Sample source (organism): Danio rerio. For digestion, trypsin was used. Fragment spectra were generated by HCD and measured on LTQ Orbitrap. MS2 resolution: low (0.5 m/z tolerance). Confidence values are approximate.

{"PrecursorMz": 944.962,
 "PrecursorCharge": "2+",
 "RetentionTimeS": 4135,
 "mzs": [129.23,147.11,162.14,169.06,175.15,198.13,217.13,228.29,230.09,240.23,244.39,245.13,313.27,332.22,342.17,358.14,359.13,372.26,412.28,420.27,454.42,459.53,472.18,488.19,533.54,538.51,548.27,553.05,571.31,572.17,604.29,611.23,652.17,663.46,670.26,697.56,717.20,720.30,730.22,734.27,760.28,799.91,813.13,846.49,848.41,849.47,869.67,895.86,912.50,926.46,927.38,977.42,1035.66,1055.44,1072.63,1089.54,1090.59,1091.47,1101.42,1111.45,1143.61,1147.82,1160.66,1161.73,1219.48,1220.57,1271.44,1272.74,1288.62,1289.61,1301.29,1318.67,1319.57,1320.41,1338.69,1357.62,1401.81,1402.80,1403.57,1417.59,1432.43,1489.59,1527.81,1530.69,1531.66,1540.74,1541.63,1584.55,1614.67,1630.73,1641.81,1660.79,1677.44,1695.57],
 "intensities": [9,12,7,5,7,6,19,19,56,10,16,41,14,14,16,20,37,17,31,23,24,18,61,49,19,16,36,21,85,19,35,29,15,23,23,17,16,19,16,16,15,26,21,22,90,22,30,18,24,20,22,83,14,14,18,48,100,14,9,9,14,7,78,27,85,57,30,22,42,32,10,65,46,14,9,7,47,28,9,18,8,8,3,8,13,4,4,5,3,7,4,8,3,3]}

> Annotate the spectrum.
y1 (147.11), b2 (230.09), b3-17 (342.17), b3 (359.13), y4 (420.27), b4 (488.19), y6 (604.29), y8 (846.49), y10 (1089.54), y11-17 (1143.61), y11 (1160.66), y11 M+1 (1161.73), y12 (1288.62), y12 M+1 (1289.61), y13 (1401.81), y13 M+1 (1402.80), y14 (1530.69), y15-18 (1641.81)

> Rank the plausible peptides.
NDEELQANEEIALTTAK, 99%

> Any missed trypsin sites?
No.